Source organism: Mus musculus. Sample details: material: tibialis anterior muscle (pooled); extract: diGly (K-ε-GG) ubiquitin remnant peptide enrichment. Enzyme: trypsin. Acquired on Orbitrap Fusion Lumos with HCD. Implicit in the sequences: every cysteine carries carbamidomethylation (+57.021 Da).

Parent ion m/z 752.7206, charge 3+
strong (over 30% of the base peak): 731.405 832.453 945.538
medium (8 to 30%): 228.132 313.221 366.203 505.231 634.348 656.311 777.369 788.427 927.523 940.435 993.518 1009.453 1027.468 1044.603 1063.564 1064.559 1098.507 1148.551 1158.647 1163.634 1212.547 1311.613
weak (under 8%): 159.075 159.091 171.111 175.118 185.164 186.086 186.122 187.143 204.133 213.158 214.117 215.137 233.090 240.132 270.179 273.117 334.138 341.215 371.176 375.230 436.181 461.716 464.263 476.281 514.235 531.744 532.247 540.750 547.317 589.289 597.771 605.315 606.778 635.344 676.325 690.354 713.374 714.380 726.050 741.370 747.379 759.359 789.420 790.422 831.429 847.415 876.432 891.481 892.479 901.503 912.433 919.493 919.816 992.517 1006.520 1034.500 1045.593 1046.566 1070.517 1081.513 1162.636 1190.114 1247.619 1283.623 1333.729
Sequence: RM(ox)VWSTYSANVLTPSATVTR (99%)
Formula: C98H158N28O31S
Cleavages seen: 15 of 19
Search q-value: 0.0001
From protein: Titin (Ttn, A2ASS6)
Species: Mus musculus
Peak identities: 731.405 y7, 945.538 y9, 832.453 y8, 1212.547 b10, 1098.507 b9, 940.435 b7, 656.311 b11^2, 777.369 b6, 634.348 y6, 1148.551 b10-CH4SO, 366.203 y7^2, 505.231 b8-H2O^2, 927.523 y9-H2O, 1158.647 y11, 1311.613 b11, 1009.453 b8-H2O, 1044.603 y10, 1027.468 b8, 589.289 b4, 759.359 b6-H2O, 514.235 b8^2, 676.325 b5, 175.118 y1, 540.750 b9-H2O^2, 273.117 int(SAN), 547.317 y5, 714.380 y7-NH3, 1034.500 b9-CH4SO, 1283.623 a11, 606.778 b10^2, 713.374 b6-CH4SO, 876.432 b7-CH4SO, 1247.619 b11-CH4SO, 215.137 int(LT), 186.122 int(NV-CO), 159.091 immonium W, 159.075 int(SA), 912.433 a7, 375.230 y3, 461.716 b7-H2O^2, 597.771 b10-H2O^2, 464.263 y9-H2O^2, 186.086 int(AN), 436.181 int(YSAN), 213.158 int(VL), 187.143 int(LT-CO), 214.117 int(NV), 185.164 int(VL-CO), 476.281 y4